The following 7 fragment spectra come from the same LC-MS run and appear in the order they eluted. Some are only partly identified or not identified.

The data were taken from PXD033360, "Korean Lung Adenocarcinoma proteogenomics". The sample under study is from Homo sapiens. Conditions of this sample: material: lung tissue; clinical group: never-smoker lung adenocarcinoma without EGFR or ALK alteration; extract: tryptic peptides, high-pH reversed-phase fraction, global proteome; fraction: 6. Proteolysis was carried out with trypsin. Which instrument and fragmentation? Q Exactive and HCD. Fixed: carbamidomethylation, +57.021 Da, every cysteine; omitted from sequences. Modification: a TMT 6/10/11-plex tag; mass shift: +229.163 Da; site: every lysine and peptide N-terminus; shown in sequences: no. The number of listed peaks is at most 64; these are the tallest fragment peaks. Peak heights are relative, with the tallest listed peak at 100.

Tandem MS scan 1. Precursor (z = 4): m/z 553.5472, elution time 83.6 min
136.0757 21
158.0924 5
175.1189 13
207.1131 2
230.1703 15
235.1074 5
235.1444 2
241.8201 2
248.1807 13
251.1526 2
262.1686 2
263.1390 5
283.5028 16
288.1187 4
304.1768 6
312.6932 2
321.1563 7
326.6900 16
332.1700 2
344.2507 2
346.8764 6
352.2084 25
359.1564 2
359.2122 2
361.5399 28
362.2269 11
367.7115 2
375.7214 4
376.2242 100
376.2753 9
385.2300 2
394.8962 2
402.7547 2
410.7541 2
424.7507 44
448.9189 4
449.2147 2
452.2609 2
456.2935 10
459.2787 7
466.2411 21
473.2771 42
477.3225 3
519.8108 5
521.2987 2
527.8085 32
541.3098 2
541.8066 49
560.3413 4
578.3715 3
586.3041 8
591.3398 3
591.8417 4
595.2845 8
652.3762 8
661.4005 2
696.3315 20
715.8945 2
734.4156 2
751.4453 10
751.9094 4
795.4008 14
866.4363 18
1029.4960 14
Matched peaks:
| m/z | ion |
|---|---|
| 175.1189 | y1 |
| 466.2411 | y4 |
| 595.2845 | y5 |
| 696.3315 | y6 |
| 795.4008 | y7 |
| 866.4363 | y8 |
| 1029.4960 | y9 |
| 262.1686 | b2++ |
| 652.3762 | b3 |
| 326.6900 | b3++ |
| 751.4453 | b4 |
| 376.2242 | b4++ |
| 251.1526 | b4+++ |
| 424.7507 | b5++ |
| 283.5028 | b5+++ |
| 473.2771 | b6++ |
| 541.8066 | b7++ |
| 361.5399 | b7+++ |
| 591.3398 | b8++ |
| 448.9189 | b9+++ |
| 158.0924 | y1-NH3 |
| 321.1563 | y2-NH3 |
| 449.2147 | y4-NH3 |
| 734.4156 | b4-NH3 |
| 367.7115 | b4-NH3++ |
| 207.1131 | int(YA-CO) |
| 235.1074 | int(YA) |
| 235.1444 | int(VY-CO) |
| 263.1390 | int(VY) |
| 288.1187 | int(TEG) |
| 332.1700 | int(PPH) |
| 359.1564 | int(TEGA) |
| 136.0757 | immonium Y |
| 230.1703 | whole tag |
| 591.8417 | b8++ M+1 |
Rank 1: RHEVPPHVYAVTEGAYR with an M+1 precursor, confident
Molecular formula: C97[13C]4H153N28[15N]O27 | Share of listed intensity explained: 75% | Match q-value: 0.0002

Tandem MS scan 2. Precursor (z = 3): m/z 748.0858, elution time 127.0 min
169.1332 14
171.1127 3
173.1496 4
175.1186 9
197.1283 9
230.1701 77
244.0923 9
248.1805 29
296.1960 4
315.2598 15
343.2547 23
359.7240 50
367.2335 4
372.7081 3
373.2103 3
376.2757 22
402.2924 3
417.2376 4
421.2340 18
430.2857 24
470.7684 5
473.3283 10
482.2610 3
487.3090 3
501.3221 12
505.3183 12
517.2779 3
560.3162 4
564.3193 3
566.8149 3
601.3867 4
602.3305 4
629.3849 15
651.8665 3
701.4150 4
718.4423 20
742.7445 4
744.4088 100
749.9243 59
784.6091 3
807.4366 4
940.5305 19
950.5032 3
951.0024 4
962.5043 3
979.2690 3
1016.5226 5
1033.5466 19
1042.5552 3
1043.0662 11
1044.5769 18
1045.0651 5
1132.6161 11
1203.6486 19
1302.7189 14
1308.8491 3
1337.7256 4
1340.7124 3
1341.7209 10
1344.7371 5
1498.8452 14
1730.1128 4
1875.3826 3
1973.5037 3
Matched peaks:
| m/z | ion |
|---|---|
| 376.2757 | y1 |
| 505.3183 | y2 |
| 718.4423 | y4 |
| 359.7240 | y4++ |
| 417.2376 | y5++ |
| 962.5043 | y6 |
| 1033.5466 | y7 |
| 517.2779 | y7++ |
| 1132.6161 | y8 |
| 566.8149 | y8++ |
| 1203.6486 | y9 |
| 602.3305 | y9++ |
| 1302.7189 | y10 |
| 651.8665 | y10++ |
| 1498.8452 | y12 |
| 749.9243 | y12++ |
| 807.4366 | y13++ |
| 950.5032 | y16++ |
| 343.2547 | b1 |
| 430.2857 | b2 |
| 501.3221 | b3 |
| 629.3849 | b4 |
| 744.4088 | b5 |
| 940.5305 | b7 |
| 487.3090 | y2-H2O |
| 701.4150 | y4-NH3 |
| 1016.5226 | y7-NH3 |
| 315.2598 | a1 |
| 402.2924 | a2 |
| 473.3283 | a3 |
| 601.3867 | a4 |
| 169.1332 | int(PV-CO) |
| 171.1127 | int(VA) |
| 197.1283 | int(PV) |
| 244.0923 | int(QD) |
| 296.1960 | int(PVV) |
| 367.2335 | int(PVVA) |
| 230.1701 | whole tag |
| 951.0024 | y16++ M+1 |
Rank 1: LSAQDPVVAVAEDGREK, confident
Molecular formula: C91[13C]8H166N24[15N]2O32 | Precursor error: -0.7 ppm | Share of listed intensity explained: 80% | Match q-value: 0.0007

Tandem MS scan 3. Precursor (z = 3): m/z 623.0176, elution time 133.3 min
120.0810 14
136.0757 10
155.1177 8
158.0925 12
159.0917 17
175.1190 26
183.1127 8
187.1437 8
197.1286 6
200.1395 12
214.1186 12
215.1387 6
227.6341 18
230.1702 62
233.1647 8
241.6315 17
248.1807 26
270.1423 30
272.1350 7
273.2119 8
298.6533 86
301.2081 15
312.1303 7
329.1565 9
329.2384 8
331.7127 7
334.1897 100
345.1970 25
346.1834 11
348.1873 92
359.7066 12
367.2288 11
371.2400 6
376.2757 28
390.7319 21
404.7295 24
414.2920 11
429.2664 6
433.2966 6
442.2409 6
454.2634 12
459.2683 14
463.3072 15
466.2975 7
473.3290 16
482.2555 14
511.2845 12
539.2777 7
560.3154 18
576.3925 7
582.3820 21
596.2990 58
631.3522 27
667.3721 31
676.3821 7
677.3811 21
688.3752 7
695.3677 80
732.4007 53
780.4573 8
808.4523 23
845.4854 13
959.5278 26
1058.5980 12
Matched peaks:
| m/z | ion |
|---|---|
| 175.1190 | y1 |
| 346.1834 | y3 |
| 459.2683 | y4 |
| 560.3154 | y5 |
| 631.3522 | y6 |
| 732.4007 | y7 |
| 845.4854 | y8 |
| 959.5278 | y9 |
| 1058.5980 | y10 |
| 345.1970 | b1 |
| 482.2555 | b2 |
| 241.6315 | b2++ |
| 539.2777 | b3 |
| 270.1423 | b3++ |
| 596.2990 | b4 |
| 298.6533 | b4++ |
| 695.3677 | b5 |
| 348.1873 | b5++ |
| 808.4523 | b6 |
| 404.7295 | b6++ |
| 454.2634 | b7++ |
| 511.2845 | b8++ |
| 158.0925 | y1-NH3 |
| 272.1350 | y2-NH3 |
| 329.1565 | y3-NH3 |
| 442.2409 | y4-NH3 |
| 667.3721 | a5 |
| 780.4573 | a6 |
| 187.1437 | int(IT-CO) |
| 197.1286 | int(IT-H2O) |
| 214.1186 | int(VN) |
| 215.1387 | int(IT) |
| 230.1702 | whole tag |
Rank 1: DHGGVIVNITATLGNR with an M+1 precursor, confident
Molecular formula: C77[13C]4H137N24[15N]O25 | Share of listed intensity explained: 64% | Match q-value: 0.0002

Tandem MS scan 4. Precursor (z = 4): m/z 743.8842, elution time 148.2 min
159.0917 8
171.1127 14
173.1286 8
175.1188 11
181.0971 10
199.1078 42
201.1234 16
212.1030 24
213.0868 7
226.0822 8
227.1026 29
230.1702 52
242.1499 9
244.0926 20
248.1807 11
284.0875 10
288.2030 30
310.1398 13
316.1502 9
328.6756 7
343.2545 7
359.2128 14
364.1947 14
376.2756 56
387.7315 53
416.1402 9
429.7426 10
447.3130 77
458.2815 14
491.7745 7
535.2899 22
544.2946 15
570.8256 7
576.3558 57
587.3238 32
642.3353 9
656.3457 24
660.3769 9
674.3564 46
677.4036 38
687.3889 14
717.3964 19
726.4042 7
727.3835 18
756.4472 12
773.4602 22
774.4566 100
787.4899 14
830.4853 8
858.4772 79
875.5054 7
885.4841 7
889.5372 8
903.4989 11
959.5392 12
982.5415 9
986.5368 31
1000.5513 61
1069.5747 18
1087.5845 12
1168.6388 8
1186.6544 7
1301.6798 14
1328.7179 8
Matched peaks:
| m/z | ion |
|---|---|
| 376.2756 | y1 |
| 447.3130 | y2 |
| 576.3558 | y3 |
| 677.4036 | y4 |
| 774.4566 | y5 |
| 387.7315 | y5++ |
| 903.4989 | y6 |
| 1000.5513 | y7 |
| 359.2128 | b1 |
| 458.2815 | b2 |
| 587.3238 | b3 |
| 674.3564 | b4 |
| 858.4772 | b6 |
| 986.5368 | b7 |
| 1087.5845 | b8 |
| 1186.6544 | b9 |
| 1301.6798 | b10 |
| 660.3769 | y4-NH3 |
| 756.4472 | y5-H2O |
| 885.4841 | y6-H2O |
| 982.5415 | y7-H2O |
| 491.7745 | y7-H2O++ |
| 656.3457 | b4-H2O |
| 727.3835 | b5-H2O |
| 1069.5747 | b8-H2O |
| 1168.6388 | b9-H2O |
| 830.4853 | a6 |
| 171.1127 | int(PT-CO) |
| 173.1286 | int(TV-CO) |
| 181.0971 | int(PT-H2O) |
| 199.1078 | int(PT) |
| 201.1234 | int(TV) |
| 226.0822 | int(NE-H2O) |
| 227.1026 | int(PE) |
| 242.1499 | int(LQ) |
| 244.0926 | int(NE) |
| 316.1502 | int(VES) |
| 416.1402 | int(NEGD) |
| 230.1702 | whole tag |
Rank 1: EVESALQTVDLNEGDAAPEPTEAK with an M+1 precursor, confident
Molecular formula: C121[13C]8H209N29[15N]2O48 | Share of listed intensity explained: 77% | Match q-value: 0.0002

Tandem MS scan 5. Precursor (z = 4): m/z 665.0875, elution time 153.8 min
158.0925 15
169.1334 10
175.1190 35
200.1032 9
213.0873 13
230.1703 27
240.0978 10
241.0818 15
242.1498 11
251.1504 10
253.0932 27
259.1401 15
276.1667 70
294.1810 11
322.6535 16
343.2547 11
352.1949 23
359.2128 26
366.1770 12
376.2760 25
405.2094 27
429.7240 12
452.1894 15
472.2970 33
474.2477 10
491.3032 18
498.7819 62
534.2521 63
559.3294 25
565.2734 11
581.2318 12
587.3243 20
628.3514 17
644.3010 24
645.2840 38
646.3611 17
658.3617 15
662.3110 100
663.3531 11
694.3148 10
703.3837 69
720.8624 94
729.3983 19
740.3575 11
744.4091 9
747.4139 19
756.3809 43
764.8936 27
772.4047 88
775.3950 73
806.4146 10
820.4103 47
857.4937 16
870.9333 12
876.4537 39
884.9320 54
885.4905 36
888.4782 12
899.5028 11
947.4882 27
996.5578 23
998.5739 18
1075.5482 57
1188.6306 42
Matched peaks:
| m/z | ion |
|---|---|
| 175.1190 | y1 |
| 276.1667 | y2 |
| 405.2094 | y3 |
| 534.2521 | y4 |
| 662.3110 | y5 |
| 775.3950 | y6 |
| 888.4782 | y7 |
| 359.2128 | b1 |
| 472.2970 | b2 |
| 559.3294 | b3 |
| 646.3611 | b4 |
| 747.4139 | b5 |
| 876.4537 | b6 |
| 947.4882 | b7 |
| 1075.5482 | b8 |
| 1188.6306 | b9 |
| 663.3531 | b10++ |
| 720.8624 | b11++ |
| 756.3809 | b12++ |
| 820.4103 | b13++ |
| 884.9320 | b14++ |
| 158.0925 | y1-NH3 |
| 259.1401 | y2-NH3 |
| 644.3010 | y5-H2O |
| 645.2840 | y5-NH3 |
| 322.6535 | y5-H2O++ |
| 628.3514 | b4-H2O |
| 729.3983 | b5-H2O |
| 200.1032 | int(AQ) |
| 242.1498 | int(QL) |
| 251.1504 | int(LH) |
| 253.0932 | int(HD) |
| 366.1770 | int(LHD) |
| 452.1894 | int(HDAQ) |
| 230.1703 | whole tag |
Rank 1: ELSSTEAQLHDAQELLQEETR with an M+1 precursor, confident
Molecular formula: C108[13C]4H183N30[15N]O43 | Share of listed intensity explained: 65% | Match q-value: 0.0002

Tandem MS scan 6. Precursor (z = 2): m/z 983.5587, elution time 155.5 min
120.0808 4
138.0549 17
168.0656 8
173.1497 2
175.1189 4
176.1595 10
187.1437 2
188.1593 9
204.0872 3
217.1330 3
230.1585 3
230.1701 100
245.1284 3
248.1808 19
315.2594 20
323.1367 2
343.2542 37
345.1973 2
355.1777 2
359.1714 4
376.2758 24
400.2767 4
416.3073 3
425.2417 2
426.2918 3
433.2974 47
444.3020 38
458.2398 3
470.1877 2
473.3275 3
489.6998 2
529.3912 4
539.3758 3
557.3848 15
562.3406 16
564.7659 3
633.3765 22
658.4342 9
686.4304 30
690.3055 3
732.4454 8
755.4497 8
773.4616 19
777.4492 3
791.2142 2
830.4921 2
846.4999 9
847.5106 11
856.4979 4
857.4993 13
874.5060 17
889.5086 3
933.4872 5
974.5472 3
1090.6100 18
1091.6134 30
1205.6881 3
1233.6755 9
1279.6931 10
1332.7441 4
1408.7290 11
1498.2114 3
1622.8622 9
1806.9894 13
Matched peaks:
| m/z | ion |
|---|---|
| 376.2758 | y1 |
| 433.2974 | y2 |
| 562.3406 | y3 |
| 633.3765 | y4 |
| 732.4454 | y5 |
| 1090.6100 | y8 |
| 343.2542 | b1 |
| 444.3020 | b2 |
| 557.3848 | b3 |
| 686.4304 | b4 |
| 773.4616 | b5 |
| 874.5060 | b6 |
| 426.2918 | b2-H2O |
| 539.3758 | b3-H2O |
| 755.4497 | b5-H2O |
| 856.4979 | b6-H2O |
| 315.2594 | a1 |
| 416.3073 | a2 |
| 529.3912 | a3 |
| 658.4342 | a4 |
| 217.1330 | int(PF-CO) |
| 245.1284 | int(PF) |
| 359.1714 | int(PFN) |
| 458.2398 | int(PFNV) |
| 120.0808 | immonium F |
| 230.1701 | whole tag |
| 857.4993 | b6-H2O M+1 |
| 1091.6134 | y8 M+1 |
Rank 1: LTIESTPFNVAEGK with an M+2 precursor, possible or LTIESTPFN(deam)VAEGK with an M+1 precursor, possible
Either deamidation, or the instrument picked a heavier isotope.

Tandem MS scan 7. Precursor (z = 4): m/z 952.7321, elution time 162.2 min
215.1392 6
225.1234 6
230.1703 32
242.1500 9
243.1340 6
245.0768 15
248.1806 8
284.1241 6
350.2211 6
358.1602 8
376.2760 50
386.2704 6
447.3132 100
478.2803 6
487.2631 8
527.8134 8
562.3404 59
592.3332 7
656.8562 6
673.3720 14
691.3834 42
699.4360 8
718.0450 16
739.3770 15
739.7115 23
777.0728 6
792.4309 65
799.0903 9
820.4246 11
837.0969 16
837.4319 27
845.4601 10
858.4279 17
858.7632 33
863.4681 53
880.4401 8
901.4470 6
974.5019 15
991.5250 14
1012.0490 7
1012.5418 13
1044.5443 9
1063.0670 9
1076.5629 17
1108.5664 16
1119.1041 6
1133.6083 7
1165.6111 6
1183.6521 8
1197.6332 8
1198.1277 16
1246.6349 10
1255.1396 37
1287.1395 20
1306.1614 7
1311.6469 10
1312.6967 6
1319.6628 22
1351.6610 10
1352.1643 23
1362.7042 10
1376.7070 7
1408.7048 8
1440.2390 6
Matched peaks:
| m/z | ion |
|---|---|
| 376.2760 | y1 |
| 447.3132 | y2 |
| 562.3404 | y3 |
| 691.3834 | y4 |
| 792.4309 | y5 |
| 863.4681 | y6 |
| 991.5250 | y7 |
| 386.2704 | b1 |
| 699.4360 | b4 |
| 350.2211 | b4++ |
| 478.2803 | b6++ |
| 527.8134 | b7++ |
| 592.3332 | b8++ |
| 1312.6967 | b9 |
| 656.8562 | b9++ |
| 1108.5664 | b16++ |
| 777.0728 | b17+++ |
| 1287.1395 | b19++ |
| 858.4279 | b19+++ |
| 1351.6610 | b20++ |
| 901.4470 | b20+++ |
| 673.3720 | y4-H2O |
| 845.4601 | y6-H2O |
| 974.5019 | y7-NH3 |
| 487.2631 | y7-H2O++ |
| 215.1392 | int(LE-CO) |
| 225.1234 | int(LE-H2O) |
| 242.1500 | int(QL) |
| 243.1340 | int(LE) |
| 245.0768 | int(ED) |
| 358.1602 | int(VEE) |
| 230.1703 | whole tag |
| 858.7632 | b19+++ M+1 |
| 1352.1643 | b20++ M+1 |
Rank 1: RALEQQVEEM(ox)RTQLEELEDELQATEDAK with an M+2 precursor, probable or RALEQQVEEM(ox)RTQLEELEDELQ(deam)ATEDAK with an M+1 precursor, unlikely
Either deamidation, or the instrument picked a heavier isotope.
Molecular formula: C153[13C]8H267N41[15N]2O60S | Share of listed intensity explained: 66% | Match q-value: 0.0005